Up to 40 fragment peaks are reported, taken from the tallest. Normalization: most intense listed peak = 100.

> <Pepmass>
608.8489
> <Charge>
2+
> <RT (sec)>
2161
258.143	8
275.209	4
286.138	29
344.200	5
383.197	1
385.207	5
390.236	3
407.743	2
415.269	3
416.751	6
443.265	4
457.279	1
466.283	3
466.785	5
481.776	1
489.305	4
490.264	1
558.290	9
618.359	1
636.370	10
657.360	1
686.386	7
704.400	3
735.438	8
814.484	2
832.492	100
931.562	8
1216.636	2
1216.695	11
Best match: DGLVPVFVDKK, high, 99%
Matched intensity: 92%
Source protein: Zinc-dependent metalloprotease, MMP subfamily 2 (CCNA_03467, A0A0H3CF07)
Location: 47-57
Observed mass: 1215.683 Da
Interpreted peaks: 832.492 y7; 286.138 b3; 1216.695 precursor; 636.370 y5; 558.290 int. PVFVD; 258.143 a3; 931.562 y8; 735.438 y6; 686.386 int. PVFVDK; 416.751 y7++; 385.207 b4; 443.265 int. VPVF; 489.305 y4; 275.209 y2; 390.236 y3; 466.283 y8++; 407.743 y7-H2O++; 814.484 y7-H2O; 457.279 y8-H2O++; 618.359 y5-H2O; 490.264 int. FVDK

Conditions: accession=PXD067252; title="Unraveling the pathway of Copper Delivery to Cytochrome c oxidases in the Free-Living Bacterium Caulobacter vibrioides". Sampled organism(s): Caulobacter vibrioides NA1000. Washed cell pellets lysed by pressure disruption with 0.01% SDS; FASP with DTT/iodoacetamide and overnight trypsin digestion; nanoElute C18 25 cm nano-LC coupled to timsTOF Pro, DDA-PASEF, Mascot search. Sample details: strain: NA1000; material: whole cells. Cleavage enzyme: trypsin. Instrument | timsTOF Pro.